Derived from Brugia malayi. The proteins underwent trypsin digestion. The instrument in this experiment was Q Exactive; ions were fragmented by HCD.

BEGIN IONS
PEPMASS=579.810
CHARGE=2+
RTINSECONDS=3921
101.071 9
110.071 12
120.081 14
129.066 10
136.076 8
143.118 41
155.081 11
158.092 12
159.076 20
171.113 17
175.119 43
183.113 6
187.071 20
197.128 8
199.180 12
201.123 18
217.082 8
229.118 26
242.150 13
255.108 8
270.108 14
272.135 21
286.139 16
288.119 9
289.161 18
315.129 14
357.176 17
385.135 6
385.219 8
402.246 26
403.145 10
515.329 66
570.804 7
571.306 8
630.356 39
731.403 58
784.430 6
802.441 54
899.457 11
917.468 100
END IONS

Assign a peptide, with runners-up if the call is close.
AGIDATDILNR [confident]

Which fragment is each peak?
175.119 = y1, 289.161 = y2, 402.246 = y3, 515.329 = y4, 630.356 = y5, 731.403 = y6, 802.441 = y7, 917.468 = y8, 129.066 = b2, 242.150 = b3, 357.176 = b4, 158.092 = y1-NH3, 272.135 = y2-NH3, 385.219 = y3-NH3, 784.430 = y7-H2O, 899.457 = y8-H2O, 101.071 = a2, 570.804 = prec-H2O 2+, 143.118 = int(GI-CO), 159.076 = int(DA-CO), 171.113 = int(GI), 187.071 = int(DA), 201.123 = int(ID-CO), 217.082 = int(TD), 229.118 = int(ID), 270.108 = int(DAT-H2O), 286.139 = int(GID), 288.119 = int(DAT), 403.145 = int(DATD), 571.306 = prec-H2O 2+ 13C

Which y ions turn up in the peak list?
y1, y2, y3, y4, y5, y6, y7 and y8.

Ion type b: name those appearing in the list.
b2, b3 and b4.